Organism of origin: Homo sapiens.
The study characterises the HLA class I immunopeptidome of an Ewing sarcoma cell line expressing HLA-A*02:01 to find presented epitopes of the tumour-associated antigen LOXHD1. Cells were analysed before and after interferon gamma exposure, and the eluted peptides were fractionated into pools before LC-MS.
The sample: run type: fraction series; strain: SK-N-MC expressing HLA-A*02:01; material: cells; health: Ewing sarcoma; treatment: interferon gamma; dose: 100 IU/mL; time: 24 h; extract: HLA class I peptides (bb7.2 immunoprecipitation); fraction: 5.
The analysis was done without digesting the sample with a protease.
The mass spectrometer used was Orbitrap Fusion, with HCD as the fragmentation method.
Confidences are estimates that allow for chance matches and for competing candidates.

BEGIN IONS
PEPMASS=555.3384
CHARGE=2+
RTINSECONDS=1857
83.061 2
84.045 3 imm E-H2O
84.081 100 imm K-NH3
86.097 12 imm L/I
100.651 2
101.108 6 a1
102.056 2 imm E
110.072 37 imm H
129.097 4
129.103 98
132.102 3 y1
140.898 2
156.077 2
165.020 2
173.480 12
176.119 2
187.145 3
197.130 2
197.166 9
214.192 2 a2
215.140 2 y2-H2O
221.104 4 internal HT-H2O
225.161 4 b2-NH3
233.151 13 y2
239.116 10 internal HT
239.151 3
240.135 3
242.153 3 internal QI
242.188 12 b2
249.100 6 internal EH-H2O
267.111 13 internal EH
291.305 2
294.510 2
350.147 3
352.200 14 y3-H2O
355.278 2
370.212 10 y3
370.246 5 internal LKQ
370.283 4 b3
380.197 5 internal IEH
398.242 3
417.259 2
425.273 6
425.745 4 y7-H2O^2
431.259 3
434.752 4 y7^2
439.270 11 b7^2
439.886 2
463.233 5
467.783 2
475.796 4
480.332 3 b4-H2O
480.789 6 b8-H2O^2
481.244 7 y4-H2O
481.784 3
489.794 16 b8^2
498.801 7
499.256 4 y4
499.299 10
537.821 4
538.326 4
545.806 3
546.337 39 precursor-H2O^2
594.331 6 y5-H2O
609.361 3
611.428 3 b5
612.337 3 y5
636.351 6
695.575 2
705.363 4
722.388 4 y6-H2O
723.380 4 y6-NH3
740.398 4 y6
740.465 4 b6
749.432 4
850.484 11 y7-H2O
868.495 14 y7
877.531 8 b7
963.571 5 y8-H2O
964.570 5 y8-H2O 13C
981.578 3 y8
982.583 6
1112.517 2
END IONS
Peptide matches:
* KLKQIEHTL (prob. 99%)
Mods: none
Molecular formula: C50H88N14O14
Precursor mass error: +1.6 ppm
Share of listed intensity explained: 64%
Bond coverage: 8 of 8